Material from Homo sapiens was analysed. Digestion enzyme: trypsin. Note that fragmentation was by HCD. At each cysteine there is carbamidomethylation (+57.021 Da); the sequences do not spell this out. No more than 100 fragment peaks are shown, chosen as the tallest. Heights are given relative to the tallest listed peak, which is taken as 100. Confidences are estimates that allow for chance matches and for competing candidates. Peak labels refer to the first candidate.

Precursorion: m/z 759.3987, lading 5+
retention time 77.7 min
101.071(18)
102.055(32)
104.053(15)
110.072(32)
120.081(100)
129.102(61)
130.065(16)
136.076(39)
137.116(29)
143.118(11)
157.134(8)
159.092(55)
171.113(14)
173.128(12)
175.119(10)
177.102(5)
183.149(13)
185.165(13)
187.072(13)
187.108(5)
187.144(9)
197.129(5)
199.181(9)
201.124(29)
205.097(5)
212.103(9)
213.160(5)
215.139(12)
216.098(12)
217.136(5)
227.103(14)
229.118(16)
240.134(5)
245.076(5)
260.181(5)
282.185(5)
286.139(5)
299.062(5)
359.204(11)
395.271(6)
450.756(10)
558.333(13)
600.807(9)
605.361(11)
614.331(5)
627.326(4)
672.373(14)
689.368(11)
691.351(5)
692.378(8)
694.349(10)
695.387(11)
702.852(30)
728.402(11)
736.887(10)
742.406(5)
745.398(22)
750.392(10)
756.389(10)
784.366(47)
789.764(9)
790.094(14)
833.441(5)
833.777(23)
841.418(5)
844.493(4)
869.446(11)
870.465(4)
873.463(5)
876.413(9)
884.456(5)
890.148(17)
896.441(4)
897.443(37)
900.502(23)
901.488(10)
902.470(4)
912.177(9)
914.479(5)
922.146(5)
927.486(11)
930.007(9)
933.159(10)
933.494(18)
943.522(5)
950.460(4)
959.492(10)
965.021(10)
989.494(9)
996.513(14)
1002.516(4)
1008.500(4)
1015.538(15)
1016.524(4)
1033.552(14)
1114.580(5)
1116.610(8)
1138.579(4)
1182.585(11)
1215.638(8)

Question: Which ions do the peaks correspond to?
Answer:
  175.119 y1 +R
  900.502 y8
  450.756 y8^2+
  1015.538 y9 +D
  1114.580 y10 +V
  1215.638 y11 +T
  672.373 y12^2+ +K
  965.021 y18^2+
  1033.552 y19^2+ +H
  689.368 y19^3+
  789.764 y22^3+ +TTV
  833.441 y23^3+ +M
  890.148 y25^3+ +GL
  933.159 y26^3+ +E
  213.160 b2 +VI
  784.366 b7
  897.443 b8 +I
  996.513 b9 +V
  1182.585 b11 +EG
  1016.524 b29^3+
  959.492 b18-H2O^2+
  185.165 a2
  869.446 a8
  286.139 internal-VEG
  101.071 imm. Q
  102.055 imm. E
  104.053 imm. M
  110.072 imm. H
  120.081 imm. F
  159.092 imm. W
  790.094 y22^3+ isotope
  933.494 y26^3+ isotope

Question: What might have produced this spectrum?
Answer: VIHDN[Deamidated]FGIVEGLMTTVHAITATQKTVDGPSGKLWR
P(correct): 90%